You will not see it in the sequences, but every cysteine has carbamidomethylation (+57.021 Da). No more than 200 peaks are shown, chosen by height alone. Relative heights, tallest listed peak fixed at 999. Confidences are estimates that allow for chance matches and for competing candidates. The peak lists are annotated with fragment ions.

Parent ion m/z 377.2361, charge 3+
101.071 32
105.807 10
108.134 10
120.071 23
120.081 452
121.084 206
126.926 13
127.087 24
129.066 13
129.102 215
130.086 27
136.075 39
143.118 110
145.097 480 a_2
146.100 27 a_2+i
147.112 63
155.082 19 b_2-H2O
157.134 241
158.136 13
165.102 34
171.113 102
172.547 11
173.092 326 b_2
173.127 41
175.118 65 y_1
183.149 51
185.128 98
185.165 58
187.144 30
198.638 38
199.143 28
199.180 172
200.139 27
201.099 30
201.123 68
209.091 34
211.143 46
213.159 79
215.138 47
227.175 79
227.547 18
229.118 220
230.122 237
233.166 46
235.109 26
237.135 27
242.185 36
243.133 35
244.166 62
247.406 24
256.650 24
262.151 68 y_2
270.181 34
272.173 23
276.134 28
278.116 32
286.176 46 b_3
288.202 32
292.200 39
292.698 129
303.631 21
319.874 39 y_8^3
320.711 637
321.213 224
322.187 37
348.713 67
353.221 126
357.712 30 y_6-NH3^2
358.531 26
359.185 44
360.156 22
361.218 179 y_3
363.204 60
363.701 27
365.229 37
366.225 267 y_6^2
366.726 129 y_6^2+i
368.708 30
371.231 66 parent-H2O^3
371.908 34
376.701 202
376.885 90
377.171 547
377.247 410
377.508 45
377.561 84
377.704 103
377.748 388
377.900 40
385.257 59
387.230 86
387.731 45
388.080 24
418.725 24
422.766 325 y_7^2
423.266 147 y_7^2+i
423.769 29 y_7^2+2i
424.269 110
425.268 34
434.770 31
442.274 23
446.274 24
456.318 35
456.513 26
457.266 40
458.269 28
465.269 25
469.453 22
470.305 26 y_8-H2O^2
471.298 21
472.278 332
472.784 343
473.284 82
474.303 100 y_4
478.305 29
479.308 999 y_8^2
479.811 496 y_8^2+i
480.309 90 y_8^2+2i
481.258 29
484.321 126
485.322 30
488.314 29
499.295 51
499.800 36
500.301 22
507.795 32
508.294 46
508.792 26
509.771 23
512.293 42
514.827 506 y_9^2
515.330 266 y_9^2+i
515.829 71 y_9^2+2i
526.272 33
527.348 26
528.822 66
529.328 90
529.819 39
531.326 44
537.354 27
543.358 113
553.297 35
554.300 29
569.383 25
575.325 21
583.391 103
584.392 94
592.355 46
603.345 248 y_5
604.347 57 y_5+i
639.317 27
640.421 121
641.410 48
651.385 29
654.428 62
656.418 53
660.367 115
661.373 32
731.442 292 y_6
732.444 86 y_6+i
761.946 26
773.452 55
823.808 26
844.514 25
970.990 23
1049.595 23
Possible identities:
* TAIIKEIVSR	99%
Modifications: none; Formula: C50H92N14O15; Calculated monoisotopic mass: 1128.6867 Da; Explained intensity: 35%; Residues whose order the peaks leave open: none

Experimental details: Recorded for this sample: run type: standard. Fragmentation method: HCD. The peptides are synthetic standards.